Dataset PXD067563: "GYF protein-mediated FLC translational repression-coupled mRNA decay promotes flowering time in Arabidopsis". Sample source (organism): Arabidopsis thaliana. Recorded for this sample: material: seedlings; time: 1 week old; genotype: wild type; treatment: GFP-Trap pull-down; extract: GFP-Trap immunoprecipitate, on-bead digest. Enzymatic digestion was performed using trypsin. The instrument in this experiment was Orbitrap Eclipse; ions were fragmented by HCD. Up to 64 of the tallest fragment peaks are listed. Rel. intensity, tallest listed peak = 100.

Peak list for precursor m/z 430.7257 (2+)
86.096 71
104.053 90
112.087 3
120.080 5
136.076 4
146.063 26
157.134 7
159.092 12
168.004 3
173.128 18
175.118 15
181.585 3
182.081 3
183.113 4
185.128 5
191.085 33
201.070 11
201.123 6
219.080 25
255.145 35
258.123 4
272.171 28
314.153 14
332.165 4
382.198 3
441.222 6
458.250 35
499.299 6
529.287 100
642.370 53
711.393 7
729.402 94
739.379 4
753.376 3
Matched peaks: 175.118 y(1), 272.171 y(2), 458.250 y(3), 529.287 y(4), 642.370 y(5), 729.402 y(6), 219.080 b(2), 332.165 b(3), 255.145 y(2)-NH3, 441.222 y(3)-NH3, 711.393 y(6)-H2O, 201.070 b(2)-H2O, 314.153 b(3)-H2O, 191.085 a(2), 157.134 IA-CO internal, 173.128 SI-CO internal, 183.113 SI-H2O internal, 185.128 IA internal, 201.123 SI internal, 258.123 AW internal, 86.096 L/I immonium, 104.053 M immonium, 112.087 R-NH3 immonium, 159.092 W immonium
Top hit: MSIAWPR, very high
Modifications: none
Calculated monoisotopic mass: 859.4374 Da
Error: -0.7 ppm
Intensity explained: 92%
Backbone bonds with an ion: 6 of 6
Residues whose order the peaks leave open: none